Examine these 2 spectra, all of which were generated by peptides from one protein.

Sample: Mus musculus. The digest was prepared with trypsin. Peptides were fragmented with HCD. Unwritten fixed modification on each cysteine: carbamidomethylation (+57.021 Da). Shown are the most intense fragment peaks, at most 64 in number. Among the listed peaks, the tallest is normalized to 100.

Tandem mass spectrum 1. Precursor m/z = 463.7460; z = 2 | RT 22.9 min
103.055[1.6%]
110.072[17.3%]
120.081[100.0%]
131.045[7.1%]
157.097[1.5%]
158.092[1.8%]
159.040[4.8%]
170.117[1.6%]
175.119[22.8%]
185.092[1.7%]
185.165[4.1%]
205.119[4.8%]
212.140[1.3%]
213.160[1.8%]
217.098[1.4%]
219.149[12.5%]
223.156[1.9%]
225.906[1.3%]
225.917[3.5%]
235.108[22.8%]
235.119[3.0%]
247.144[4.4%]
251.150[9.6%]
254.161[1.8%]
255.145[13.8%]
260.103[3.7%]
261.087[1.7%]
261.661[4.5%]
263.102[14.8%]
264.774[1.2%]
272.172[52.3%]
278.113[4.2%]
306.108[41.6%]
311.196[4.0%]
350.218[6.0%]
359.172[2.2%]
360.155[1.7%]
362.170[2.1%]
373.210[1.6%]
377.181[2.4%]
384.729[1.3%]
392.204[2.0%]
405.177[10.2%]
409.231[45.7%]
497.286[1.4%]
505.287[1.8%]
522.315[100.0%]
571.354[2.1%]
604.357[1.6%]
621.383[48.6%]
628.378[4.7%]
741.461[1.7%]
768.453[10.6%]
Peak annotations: 120.081: immonium F | 522.315: y4 | 272.172: y2 | 621.383: y5 | 409.231: y3 | 306.108: b2 | 175.119: y1 | 110.072: immonium H | 255.145: y2-NH3 | 219.149: FV-CO internal | 768.453: y6 | 405.177: b3 | 251.150: LH internal | 131.045: a1 | 350.218: VLH internal | 159.040: b1 | 261.661: y4^2 | 247.144: FV internal | 278.113: a2 | 185.165: VL-CO internal | 311.196: y5^2 | 235.119: HP internal | 377.181: a3 | 392.204: y3-NH3 | 223.156: LH-CO internal | 254.161: y2-H2O | 505.287: y4-NH3 | 213.160: VL internal | 158.092: y1-NH3 | 604.357: y5-NH3 | 497.286: FVLH internal | 384.729: y6^2
First choice: [Carbamyl]-DFVLHPR (0.90)

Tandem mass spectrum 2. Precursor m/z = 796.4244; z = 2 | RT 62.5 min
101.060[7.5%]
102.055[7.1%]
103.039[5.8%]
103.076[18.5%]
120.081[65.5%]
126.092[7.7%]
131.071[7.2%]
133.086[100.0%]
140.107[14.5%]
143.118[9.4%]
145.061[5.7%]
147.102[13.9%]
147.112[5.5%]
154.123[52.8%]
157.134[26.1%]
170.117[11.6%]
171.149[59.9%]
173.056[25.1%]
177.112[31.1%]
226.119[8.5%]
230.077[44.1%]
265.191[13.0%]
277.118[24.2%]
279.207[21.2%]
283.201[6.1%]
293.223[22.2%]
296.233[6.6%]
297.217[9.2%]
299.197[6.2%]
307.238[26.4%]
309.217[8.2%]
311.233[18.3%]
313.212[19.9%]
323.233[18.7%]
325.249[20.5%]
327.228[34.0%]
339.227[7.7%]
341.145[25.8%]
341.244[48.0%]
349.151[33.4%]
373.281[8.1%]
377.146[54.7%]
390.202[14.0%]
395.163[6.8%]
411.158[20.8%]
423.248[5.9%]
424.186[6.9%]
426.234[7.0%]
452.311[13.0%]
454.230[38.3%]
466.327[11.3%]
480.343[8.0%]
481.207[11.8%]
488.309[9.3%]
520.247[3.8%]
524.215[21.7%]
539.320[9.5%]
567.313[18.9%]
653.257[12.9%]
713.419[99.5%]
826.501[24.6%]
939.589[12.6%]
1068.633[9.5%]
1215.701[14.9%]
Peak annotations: 713.419: y6 | 120.081: immonium F | 377.146: b3 | 230.077: b2 | 454.230: IPQD internal | 349.151: a3 | 341.145: PQD internal | 173.056: b1 | 826.501: y7 | 524.215: b4 | 567.313: PQDLI internal | 1215.701: y10 | 390.202: FEL internal | 653.257: b5 | 939.589: y8 | 481.207: GFFE internal | 1068.633: y9 | 488.309: y4 | 373.281: y3 | 102.055: immonium E | 424.186: FFE internal | 145.061: a1 | 147.112: y1
First choice: [Carbamyl]-EGFFELIPQDLIK (0.90)

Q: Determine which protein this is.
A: E3 ubiquitin-protein ligase NEDD4 (Nedd4, P46935).

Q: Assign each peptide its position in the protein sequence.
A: DFVLHPR (187-193), EGFFELIPQDLIK (741-753).

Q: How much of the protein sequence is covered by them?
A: 20 of its 887 residues (2%).